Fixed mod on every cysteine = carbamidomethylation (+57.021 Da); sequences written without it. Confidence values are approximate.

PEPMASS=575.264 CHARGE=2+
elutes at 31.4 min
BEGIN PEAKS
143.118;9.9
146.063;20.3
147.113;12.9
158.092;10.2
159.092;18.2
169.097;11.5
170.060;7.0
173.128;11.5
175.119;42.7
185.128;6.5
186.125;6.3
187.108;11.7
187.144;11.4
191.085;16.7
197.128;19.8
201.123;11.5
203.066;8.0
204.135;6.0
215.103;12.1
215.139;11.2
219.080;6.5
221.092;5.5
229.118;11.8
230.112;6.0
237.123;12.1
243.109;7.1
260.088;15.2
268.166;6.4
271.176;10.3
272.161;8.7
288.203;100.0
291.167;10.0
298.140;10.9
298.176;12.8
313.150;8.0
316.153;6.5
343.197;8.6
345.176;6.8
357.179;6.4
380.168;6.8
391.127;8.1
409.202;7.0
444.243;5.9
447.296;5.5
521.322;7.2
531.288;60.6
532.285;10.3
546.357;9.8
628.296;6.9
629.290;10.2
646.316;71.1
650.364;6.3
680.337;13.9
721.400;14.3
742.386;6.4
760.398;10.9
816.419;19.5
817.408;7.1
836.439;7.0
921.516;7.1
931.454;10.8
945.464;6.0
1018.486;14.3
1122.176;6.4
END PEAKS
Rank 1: MSDGLN[Deamidated]GADLR (confident)
Chemical formula: C45H76N14O19S; Bond coverage: 8 of 10; Protein match: AAA+ ATPase domain-containing protein (MMYC01_206304, A0A175VXN5); Organism: Madurella mycetomatis; Order not shown by the fragments: G7-D9
Peak identities: 158.092 [y1-17] | 175.119 [y1] | 191.085 [a2] | 201.123 [int. LN[Deamidated]-28] | 203.066 [int. SD] | 219.080 [b2] | 229.118 [int. LN[Deamidated]] | 260.088 [int. SDG] | 271.176 [y2-17] | 288.203 [y2] | 357.179 [int. LN[Deamidated]GA] | 391.127 [b4] | 531.288 [y5] | 629.290 [y6-17] | 646.316 [y6] | 816.419 [y8] | 931.454 [y9] | 1018.486 [y10]

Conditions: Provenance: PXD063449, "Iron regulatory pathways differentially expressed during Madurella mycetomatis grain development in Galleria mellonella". The sample comes from Madurella mycetomatis. The sample: strain: MM55; material: mycelia; treatment: iron limitation; time: 7 days; medium: iron-deplete yeast nitrogen base with glucose and glutamine, pH 6.5; extract: SDS lysate, FASP tryptic digest. The digesting enzyme was trypsin. Acquisition details: instrument Q Exactive, fragmentation HCD.